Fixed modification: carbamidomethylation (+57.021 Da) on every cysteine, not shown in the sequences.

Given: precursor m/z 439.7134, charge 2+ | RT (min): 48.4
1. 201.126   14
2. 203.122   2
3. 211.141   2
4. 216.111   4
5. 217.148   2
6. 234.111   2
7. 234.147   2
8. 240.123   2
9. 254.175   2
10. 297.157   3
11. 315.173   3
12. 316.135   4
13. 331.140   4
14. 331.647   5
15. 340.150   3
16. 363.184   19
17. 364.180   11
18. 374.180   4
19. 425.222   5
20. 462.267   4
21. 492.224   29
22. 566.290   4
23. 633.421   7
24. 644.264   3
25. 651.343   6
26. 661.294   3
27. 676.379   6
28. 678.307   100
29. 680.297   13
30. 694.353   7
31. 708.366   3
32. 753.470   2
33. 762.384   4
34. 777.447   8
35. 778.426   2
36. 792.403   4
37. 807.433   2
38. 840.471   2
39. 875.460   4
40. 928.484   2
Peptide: SLWEGMR [70%]; or other [30%]
Measured neutral mass: 877.412 Da
Identified fragments: [(363.184, "y3"), (492.224, "y4"), (678.307, "y5"), (201.126, "b2"), (331.140, "y5-NH3^2+")]

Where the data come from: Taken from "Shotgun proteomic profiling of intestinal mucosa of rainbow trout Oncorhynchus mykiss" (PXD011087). The sample was sourced from Oncorhynchus mykiss. Recorded for this sample: material: posterior intestinal mucosa; treatment: Yersinia ruckeri biotype 2 (A7959-11) bath exposure; time: 3 days post exposure; extract: FASP tryptic digest. enzyme=trypsin. Instrument for these spectra: TripleTOF 5600.